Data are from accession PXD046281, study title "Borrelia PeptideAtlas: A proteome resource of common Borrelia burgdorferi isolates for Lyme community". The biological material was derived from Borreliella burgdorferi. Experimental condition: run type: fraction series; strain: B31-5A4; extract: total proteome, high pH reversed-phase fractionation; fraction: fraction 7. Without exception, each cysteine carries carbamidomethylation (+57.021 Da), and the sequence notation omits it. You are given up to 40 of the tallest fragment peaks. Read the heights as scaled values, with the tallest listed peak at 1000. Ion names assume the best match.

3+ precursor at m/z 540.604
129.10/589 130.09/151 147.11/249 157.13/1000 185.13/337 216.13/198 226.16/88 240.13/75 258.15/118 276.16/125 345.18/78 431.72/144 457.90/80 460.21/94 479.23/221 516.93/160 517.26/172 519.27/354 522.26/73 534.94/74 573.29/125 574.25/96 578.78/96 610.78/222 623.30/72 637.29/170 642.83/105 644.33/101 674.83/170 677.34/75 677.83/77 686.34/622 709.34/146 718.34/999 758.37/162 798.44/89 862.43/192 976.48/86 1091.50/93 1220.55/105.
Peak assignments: {"157.13": "a2", "718.34": "y12(2+)", "686.34": "y12-64(2+)", "129.10": "y1-18", "519.27": "p-64(3+)", "185.13": "b2", "147.11": "y1", "610.78": "y10(2+)", "479.23": "y12(3+)", "216.13": "SK internal", "862.43": "y7", "517.26": "y13(3+) M+1", "674.83": "y11(2+)", "637.29": "y5", "758.37": "b7", "516.93": "y13(3+)", "130.09": "y1-17", "709.34": "y12-18(2+)", "431.72": "y7(2+)", "276.16": "y2", "573.29": "y5-64", "258.15": "y2-18", "1220.55": "y10", "642.83": "y11-64(2+)", "644.33": "b6", "578.78": "y10-64(2+)", "460.21": "SKED internal", "1091.50": "y9", "798.44": "y7-64", "226.16": "PK internal", "976.48": "y8", "345.18": "SKE internal", "522.26": "y4", "623.30": "b11(2+)"}
Match: ALSKEDNPKDM(+15.99)VEK
Probability correct: 99%
Could also be: none in contention
Monoisotopic mass: 1618.7872 Da
Order not shown by the fragments: P8-K9